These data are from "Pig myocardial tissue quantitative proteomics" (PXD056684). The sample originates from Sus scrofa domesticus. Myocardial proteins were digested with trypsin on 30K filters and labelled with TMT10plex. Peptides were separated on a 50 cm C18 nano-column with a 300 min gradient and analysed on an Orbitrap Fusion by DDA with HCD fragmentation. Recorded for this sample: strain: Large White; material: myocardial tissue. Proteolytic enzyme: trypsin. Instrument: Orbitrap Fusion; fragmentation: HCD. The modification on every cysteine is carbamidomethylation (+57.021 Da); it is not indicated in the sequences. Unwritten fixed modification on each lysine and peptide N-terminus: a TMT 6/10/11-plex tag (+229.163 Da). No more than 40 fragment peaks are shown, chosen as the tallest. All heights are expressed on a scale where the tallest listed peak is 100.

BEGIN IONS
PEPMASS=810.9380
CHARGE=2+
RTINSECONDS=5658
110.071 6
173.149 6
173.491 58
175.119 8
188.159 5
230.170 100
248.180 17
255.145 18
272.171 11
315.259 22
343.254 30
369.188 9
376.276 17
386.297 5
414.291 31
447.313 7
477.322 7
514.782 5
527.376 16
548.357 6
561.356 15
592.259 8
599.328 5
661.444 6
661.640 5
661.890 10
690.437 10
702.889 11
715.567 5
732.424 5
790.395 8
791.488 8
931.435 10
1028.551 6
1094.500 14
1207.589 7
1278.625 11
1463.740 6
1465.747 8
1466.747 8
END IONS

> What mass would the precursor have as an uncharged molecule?
In daltons, 1619.861, from (m/z − 1.00728) × 2.

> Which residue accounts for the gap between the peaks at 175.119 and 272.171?
gap=97.052; residue=proline (P); residue mass=97.053

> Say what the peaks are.
y_1+	175.119
tag ion	230.170
y_2-NH3+	255.145
y_2+	272.171
a_1+	315.259
b_1+	343.254
y_3-NH3+	369.188
a_2+	386.297
b_2+	414.291
b_3+	527.376
y_6+	599.328
b_4+	690.437
b_5+	791.488
y_9+	931.435
y_10+	1094.500
y_11+	1207.589
y_12+	1278.625

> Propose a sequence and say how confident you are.
1) LALYTACGGVNPR (prob. 0.99)

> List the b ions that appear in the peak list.
b1, b2, b3, b4 and b5.

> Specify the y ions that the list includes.
y1, y2, y6, y9, y10, y11 and y12.

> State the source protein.
Malic enzyme (A0A8D0P6J2), residues 238 to 250; number of other genes with the same peptide: 21.